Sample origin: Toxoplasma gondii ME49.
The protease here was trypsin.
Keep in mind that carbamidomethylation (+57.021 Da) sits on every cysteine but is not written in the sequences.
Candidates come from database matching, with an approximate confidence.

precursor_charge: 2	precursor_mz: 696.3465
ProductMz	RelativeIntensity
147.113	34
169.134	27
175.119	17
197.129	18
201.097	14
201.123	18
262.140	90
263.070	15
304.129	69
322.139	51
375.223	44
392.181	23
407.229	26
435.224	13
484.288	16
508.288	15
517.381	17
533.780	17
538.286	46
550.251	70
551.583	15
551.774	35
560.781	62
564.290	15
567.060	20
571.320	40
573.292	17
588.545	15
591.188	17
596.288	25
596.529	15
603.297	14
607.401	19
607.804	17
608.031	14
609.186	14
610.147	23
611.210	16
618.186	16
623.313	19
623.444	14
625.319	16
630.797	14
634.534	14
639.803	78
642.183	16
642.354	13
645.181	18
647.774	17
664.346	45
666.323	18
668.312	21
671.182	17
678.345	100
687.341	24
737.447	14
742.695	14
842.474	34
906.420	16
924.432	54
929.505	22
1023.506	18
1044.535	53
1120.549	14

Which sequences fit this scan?
LSM(ox)DSSLASHSLK
ID confidence: 0.99
Not ruled out: none in contention

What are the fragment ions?
y(1) = 147.113 | b(2) = 201.123 | y(4) = 484.288 | y(11)-CH4SO^2 = 564.290 | y(5) = 571.320 | y(11)^2 = 596.288 | y(12)-CH4SO^2 = 607.804 | y(12)-H2O^2 = 630.797 | y(12)^2 = 639.803 | y(6) = 642.354 | prec-CH4SO^2 = 664.346 | prec-H2O^2 = 687.341 | y(8) = 842.474 | y(9) = 929.505 | y(10) = 1044.535

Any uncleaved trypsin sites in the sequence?
There are none.

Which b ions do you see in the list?
b2.